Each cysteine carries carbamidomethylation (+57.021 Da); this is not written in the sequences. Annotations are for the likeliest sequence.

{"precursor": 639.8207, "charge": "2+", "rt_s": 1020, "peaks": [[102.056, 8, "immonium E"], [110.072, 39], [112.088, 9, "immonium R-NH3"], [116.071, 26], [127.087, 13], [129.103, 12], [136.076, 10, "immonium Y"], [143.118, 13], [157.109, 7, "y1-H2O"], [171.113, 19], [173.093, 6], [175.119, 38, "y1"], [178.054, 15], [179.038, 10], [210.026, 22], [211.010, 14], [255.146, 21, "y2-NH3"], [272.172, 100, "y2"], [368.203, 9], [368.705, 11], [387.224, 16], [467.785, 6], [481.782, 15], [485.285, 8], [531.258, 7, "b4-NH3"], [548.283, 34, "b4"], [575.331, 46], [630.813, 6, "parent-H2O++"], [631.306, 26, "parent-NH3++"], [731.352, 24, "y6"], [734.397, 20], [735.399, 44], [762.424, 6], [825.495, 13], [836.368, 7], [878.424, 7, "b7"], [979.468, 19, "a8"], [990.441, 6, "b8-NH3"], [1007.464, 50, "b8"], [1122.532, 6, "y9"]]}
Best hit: RIYDQMAEPR (confident)
Modified residues: none
Chemical formula: C54H87N17O17S
Error: +6.4 ppm
Bond coverage: 5 of 9
Protein match: NADH-quinone oxidoreductase subunit B (nuoB, A0A0S4KPI8)
Position in protein: 87-96
Stretches of unproven order: I2-D4, Q5-A7

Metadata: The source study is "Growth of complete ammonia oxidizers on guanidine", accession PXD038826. This one is from Candidatus Nitrospira inopinata. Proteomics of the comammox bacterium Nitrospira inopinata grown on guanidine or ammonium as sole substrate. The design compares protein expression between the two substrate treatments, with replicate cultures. Cleavage enzyme: trypsin. MS/MS on Q Exactive HF, fragmentation by HCD.